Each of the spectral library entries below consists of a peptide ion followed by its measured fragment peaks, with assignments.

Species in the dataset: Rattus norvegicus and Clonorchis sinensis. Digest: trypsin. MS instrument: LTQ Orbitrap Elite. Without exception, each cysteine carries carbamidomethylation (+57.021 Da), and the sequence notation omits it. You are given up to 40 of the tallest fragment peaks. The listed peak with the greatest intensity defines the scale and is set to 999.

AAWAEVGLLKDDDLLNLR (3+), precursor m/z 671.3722
- 110.072, 75
- 115.087, 156 a2
- 120.082, 122
- 129.103, 286
- 130.066, 119
- 132.082, 111
- 136.076, 53
- 143.083, 85 b2
- 143.118, 49 internal GL-CO
- 158.097, 62
- 159.093, 999 imm. W
- 169.098, 45
- 170.061, 98
- 171.114, 71 internal GL
- 173.092, 49 internal AE-CO
- 175.120, 133 y1
- 183.113, 41
- 187.088, 86
- 201.089, 110 internal AE
- 201.124, 76
- 230.131, 110 internal AW-CO
- 242.187, 46 internal LK
- 258.126, 109 internal AW
- 270.184, 54 internal VGL
- 286.143, 58 internal EVG
- 329.160, 61 b3
- 346.089, 52 internal DDD
- 357.178, 53 internal AEVG
- 387.166, 44 internal WAE
- 400.197, 41 b4
- 402.249, 58 y3
- 515.329, 39 y4
- 628.419, 162 y5
- 743.447, 106 y6
- 858.468, 88 y7
- 973.502, 204 y8
- 1101.596, 199 y9
- 1214.685, 112 y10
- 1215.667, 45
- 1384.796, 56 y12
Confidence: near certain, 99%

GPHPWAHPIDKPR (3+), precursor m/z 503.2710
- 101.071, 38
- 110.071, 999 imm. H
- 110.078, 40
- 112.087, 51 imm. R-NH3
- 120.081, 49
- 125.071, 45
- 127.087, 115 a2
- 129.102, 397
- 130.086, 76
- 133.043, 89
- 136.076, 110
- 138.066, 42
- 147.113, 86
- 155.082, 85 b2
- 158.093, 37 y1-NH3
- 159.092, 61 imm. W
- 166.061, 119
- 175.119, 188 y1
- 183.149, 114
- 205.145, 52
- 209.105, 39 internal AH
- 223.155, 81
- 226.119, 57
- 235.119, 90 internal PH
- 244.130, 43 internal DK
- 251.151, 150
- 255.146, 52 y2-NH3
- 256.145, 69 internal PW-CO
- 272.172, 72 y2
- 274.130, 157 b3-H2O
- 284.140, 87 internal PW
- 292.141, 95 b3
- 314.694, 42 y5++
- 355.177, 62 internal PWA
- 363.219, 43 y6++
- 400.268, 174 y3
- 515.294, 80 y4
- 628.383, 70 y5
- 725.432, 198 y6
- 933.524, 43 y8
Confidence: near certain, 99%

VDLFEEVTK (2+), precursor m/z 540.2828
- 110.071, 575
- 120.080, 999 imm. F
- 129.102, 291 y1-H2O
- 130.085, 178 y1-NH3
- 136.075, 280
- 147.112, 275 y1
- 159.091, 212
- 169.096, 220
- 169.132, 687
- 170.059, 111
- 175.118, 402
- 183.148, 136
- 185.163, 95
- 187.107, 349 a2
- 197.127, 977
- 201.122, 275
- 211.143, 221
- 215.101, 333 b2
- 227.101, 93
- 229.116, 232
- 229.153, 181
- 230.147, 97 y2-H2O
- 233.163, 159
- 248.159, 431 y2
- 249.122, 197
- 259.090, 199
- 261.158, 166
- 270.106, 96
- 277.117, 444
- 296.195, 300
- 347.225, 108 y3
- 384.186, 130
- 401.212, 702
- 406.160, 303 internal FEE
- 505.228, 94 internal DLFE
- 521.213, 92
- 522.214, 109
- 605.312, 131 y5
- 670.309, 254
- 752.380, 162 y6
Confidence: near certain, 99%